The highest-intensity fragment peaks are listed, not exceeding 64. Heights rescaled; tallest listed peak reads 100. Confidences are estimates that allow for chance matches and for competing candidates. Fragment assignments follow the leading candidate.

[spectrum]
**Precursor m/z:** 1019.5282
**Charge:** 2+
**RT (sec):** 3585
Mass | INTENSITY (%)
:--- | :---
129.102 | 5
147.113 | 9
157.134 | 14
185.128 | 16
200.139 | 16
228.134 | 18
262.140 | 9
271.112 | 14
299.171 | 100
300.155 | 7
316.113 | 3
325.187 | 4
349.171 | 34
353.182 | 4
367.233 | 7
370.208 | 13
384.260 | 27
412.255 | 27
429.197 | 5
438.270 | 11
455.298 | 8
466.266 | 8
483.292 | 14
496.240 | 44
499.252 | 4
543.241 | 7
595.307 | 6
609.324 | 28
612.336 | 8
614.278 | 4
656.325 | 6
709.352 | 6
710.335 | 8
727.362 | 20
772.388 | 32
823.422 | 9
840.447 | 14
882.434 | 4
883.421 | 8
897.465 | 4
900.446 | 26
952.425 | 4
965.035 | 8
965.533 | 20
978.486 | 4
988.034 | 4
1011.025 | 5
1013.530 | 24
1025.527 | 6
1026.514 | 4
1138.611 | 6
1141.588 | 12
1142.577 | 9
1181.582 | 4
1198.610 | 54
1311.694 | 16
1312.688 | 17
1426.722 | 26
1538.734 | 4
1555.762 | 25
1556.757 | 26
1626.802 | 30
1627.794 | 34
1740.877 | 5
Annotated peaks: 129.102 y1-H2O, 147.113 y1, 157.134 a2, 185.128 b2, 200.139 int LN-CO, 228.134 int LN, 262.140 y2, 299.171 b3, 316.113 int AED, 349.171 y3, 370.208 int QIQ, 384.260 a4, 412.255 b4, 429.197 int IAED, 455.298 a5, 466.266 b5-NH3, 483.292 b5, 496.240 y4, 595.307 b6-NH3, 609.324 y5, 612.336 b6, 709.352 b7-H2O, 710.335 b7-NH3, 727.362 b7, 772.388 y6, 823.422 b8-NH3, 840.447 b8, 882.434 y7-H2O, 883.421 y7-NH3, 897.465 b9, 900.446 y7, 1013.530 y8, 1025.527 b10, 1138.611 b11, 1141.588 y9, 1181.582 y10-NH3, 1198.610 y10, 1311.694 y11, 1312.688 y11 13C, 1426.722 y12, 1538.734 y13-NH3, 1555.762 y13, 1556.757 y13 13C, 1626.802 y14, 1627.794 y14 13C
Matches:
- ALNIAEDLGQIQYLFSDK: near certain, 99%
Calculated mass: 2037.0419 Da; Error: -0.0 ppm; Matched intensity: 86%; Cleavages seen: 16 of 17

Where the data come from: Experimental condition: run type: standard. The technique used to fragment the peptides was HCD. The sample consists of synthetic peptides.